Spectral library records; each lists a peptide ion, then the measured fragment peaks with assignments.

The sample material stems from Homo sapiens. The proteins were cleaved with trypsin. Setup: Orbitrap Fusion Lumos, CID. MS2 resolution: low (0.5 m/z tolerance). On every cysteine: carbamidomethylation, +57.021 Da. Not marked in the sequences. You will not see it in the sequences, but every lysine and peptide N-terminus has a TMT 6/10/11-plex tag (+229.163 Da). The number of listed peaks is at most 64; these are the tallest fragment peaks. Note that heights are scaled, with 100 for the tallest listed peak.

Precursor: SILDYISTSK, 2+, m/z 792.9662
317.28	8	b1+
376.35	11	y1+
402.25	5	?
430.33	12	b2+
463.34	9	y2+
515.80	5	?
543.40	16	b3+
561.65	4	?
564.35	14	y3+
602.48	4	?
633.46	5	y4-H2O+
642.90	11	?
651.47	42	y4+
658.45	100	b4+
659.22	7	?
671.14	5	?
695.11	6	?
714.54	5	?
741.43	4	?
757.84	4	?
760.38	6	?
761.24	7	?
764.57	25	y5+
766.08	5	?
769.14	6	?
770.23	5	?
771.01	6	?
771.73	5	?
772.71	6	?
774.98	11	?
776.48	6	?
777.52	20	?
778.35	7	?
781.19	10	?
784.10	29	precursor-H2O++
817.95	5	?
821.55	24	b5+
831.81	4	?
842.62	5	?
855.88	6	?
873.15	10	?
875.53	6	?
899.67	9	?
927.64	88	y6+
932.80	8	?
934.60	30	b6+
949.03	5	?
952.63	5	?
989.67	4	?
1021.63	10	b7+
1024.68	4	y7-H2O+
1042.70	26	y7+
1104.71	4	b8-H2O+
1155.75	30	y8+
1191.63	4	b9-H2O+
1209.61	6	b9+
1227.83	4	?
1268.86	12	y9+
1355.86	11	?
1426.90	14	?
1427.85	20	?
1428.91	9	?
1429.88	11	?
1430.86	16	?
Assignment confidence: 0.99